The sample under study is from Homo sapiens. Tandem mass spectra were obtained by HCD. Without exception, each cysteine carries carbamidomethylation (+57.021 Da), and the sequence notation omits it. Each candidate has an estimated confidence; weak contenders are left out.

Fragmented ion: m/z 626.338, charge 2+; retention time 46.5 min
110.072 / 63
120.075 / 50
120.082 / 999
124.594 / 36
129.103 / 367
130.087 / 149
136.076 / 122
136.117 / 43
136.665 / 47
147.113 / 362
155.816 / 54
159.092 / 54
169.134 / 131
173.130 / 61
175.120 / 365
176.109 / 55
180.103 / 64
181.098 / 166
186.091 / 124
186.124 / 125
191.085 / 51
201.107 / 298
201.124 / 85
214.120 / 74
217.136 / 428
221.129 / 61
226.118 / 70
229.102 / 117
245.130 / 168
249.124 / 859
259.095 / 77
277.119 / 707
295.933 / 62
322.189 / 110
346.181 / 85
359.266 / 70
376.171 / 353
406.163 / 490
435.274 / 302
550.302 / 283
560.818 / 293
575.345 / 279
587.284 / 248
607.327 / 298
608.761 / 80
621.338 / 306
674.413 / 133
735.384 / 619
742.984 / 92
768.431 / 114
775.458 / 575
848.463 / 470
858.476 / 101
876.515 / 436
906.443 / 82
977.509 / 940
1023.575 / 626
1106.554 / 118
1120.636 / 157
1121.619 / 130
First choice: MPFTTVSELVK
Probability: 0.99
Mods: none; Elemental formula: C57H94N12O17S; Explained intensity: 37%; Backbone bonds with an ion: 8 of 10; Organism: Homo sapiens; Residues whose order the peaks leave open: S7-E8, L9-V10
Assignments:
120.082,immonium F
1023.575,y9
775.458,y7
876.515,y8
129.103,y1-H2O
147.113,y1
376.171,b3
201.107,a2
560.818,y10++
575.345,y5
1120.636,y10
130.087,y1-NH3
674.413,y6
229.102,b2
346.181,int(PFT)
359.266,y3